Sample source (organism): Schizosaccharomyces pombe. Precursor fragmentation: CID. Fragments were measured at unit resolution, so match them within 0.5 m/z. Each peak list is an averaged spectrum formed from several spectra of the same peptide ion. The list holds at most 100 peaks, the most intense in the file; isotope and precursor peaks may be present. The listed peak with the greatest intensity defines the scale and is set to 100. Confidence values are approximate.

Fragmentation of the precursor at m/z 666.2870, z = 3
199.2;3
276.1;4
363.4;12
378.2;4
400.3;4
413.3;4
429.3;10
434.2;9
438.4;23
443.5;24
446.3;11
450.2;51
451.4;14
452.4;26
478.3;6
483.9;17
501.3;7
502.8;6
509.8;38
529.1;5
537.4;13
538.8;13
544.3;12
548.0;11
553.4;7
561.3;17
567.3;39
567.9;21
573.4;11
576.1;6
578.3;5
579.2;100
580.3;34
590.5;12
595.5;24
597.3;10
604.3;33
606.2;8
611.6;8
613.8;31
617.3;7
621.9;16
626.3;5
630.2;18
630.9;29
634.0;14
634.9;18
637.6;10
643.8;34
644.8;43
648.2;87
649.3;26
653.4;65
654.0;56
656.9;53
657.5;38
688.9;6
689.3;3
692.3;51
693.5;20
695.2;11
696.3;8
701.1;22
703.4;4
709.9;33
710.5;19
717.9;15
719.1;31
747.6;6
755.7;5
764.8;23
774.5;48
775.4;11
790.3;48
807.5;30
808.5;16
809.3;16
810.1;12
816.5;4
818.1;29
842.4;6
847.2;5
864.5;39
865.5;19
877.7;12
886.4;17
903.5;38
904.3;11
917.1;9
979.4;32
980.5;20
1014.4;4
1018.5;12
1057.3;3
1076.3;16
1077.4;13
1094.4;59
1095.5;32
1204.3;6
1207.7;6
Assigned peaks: 276.1 y2+, 450.2 y4+, 579.2 y5+, 692.3 y6+, 807.5 y7+, 864.5 y8+, 979.4 y9+, 1094.4 y10+, 548.0 y10++, 604.3 y11++, 637.6 y18+++, 446.3 b4+, 790.3 b8+, 903.5 b9+, 452.4 b9++, 1018.5 b10+, 509.8 b10++, 567.3 b11++, 653.4 b13++, 709.9 b14++, 774.5 b15++, 818.1 b16++, 886.4 b9-NH3+, 451.4 y4+ isotope, 580.3 y5+ isotope, 808.5 y7+ isotope, 865.5 y8+ isotope, 980.5 y9+ isotope, 1095.5 y10+ isotope
Interpretation: SKDDGSEALDDGDIESSEK - 99%
Elemental formula: C78H125N21O40
Backbone bonds with an ion: 12 of 18
Protein match: Uncharacterized ABC transporter ATP-binding protein C825.01 (SPCC825.01, Q9USH9)
Protein positions: 158-176
Taxon: Schizosaccharomyces pombe